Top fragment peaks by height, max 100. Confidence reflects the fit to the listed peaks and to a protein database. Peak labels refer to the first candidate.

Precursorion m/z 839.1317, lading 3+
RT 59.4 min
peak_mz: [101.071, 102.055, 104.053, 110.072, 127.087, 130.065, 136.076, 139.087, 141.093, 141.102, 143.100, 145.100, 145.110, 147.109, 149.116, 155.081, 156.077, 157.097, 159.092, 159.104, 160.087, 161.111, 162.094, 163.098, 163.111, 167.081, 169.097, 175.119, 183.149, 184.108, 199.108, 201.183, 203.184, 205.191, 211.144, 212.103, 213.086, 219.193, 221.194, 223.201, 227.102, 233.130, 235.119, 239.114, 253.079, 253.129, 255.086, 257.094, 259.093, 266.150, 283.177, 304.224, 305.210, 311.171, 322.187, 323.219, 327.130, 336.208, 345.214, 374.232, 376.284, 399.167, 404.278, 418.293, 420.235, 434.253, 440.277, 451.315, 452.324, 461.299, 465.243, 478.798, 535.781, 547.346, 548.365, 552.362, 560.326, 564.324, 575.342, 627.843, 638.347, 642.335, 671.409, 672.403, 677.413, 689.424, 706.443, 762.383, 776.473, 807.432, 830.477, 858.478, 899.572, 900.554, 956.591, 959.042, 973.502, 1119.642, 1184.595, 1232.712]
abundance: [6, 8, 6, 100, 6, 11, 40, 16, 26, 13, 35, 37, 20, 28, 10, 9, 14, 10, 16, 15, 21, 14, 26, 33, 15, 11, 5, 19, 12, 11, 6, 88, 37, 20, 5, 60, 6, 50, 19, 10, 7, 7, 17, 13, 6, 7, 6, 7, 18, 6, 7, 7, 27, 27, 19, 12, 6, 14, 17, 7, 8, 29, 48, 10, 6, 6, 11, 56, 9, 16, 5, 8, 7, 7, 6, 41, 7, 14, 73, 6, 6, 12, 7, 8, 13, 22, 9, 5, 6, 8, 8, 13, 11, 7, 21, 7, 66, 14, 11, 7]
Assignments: 451.32: y1 +K[iTRAQ8plex], 552.36: y2 +T, 689.42: y3 +H, 345.21: y3++, 899.57: y5 +PL, 956.59: y6 +G, 478.80: y6++, 1119.64: y7 +Y, 560.33: y7++, 1232.71: y8 +L, 404.28: b1 +[iTRAQ8plex]-V, 461.30: b2 +G, 575.34: b3 +N, 672.40: b4 +P, 858.48: b5 +W, 973.50: b6 +D, 1184.60: b8 +PN, 671.41: y3-H2O, 336.21: y3-H2O++, 376.28: a1, 547.35: a3, 830.48: a5, 311.17: PNV internal, 327.13: DPN internal, 399.17: PWD internal, 110.07: immonium H, 136.08: immonium Y, 159.09: immonium W, 305.21: intact tag
Proposed peptide: [iTRAQ8plex]-VGNPWDPNVLYGPLHTK[iTRAQ8plex] (firm, 99%)
Mods: an iTRAQ 8-plex tag on the N-terminus and an iTRAQ 8-plex tag on K17 | Calculated mass: 2514.3845 Da | Mass error: -4.4 ppm | Cleavages seen: 14 of 16 | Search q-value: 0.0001 | Organism: Homo sapiens | Precursor neutral mass: 2514.373 Da

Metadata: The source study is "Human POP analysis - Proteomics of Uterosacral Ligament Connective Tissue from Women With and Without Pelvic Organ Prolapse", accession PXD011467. organism=Homo sapiens. Recorded for this sample: material: uterosacral ligament connective tissue. Cleaved with trypsin. The instrument was Q Exactive.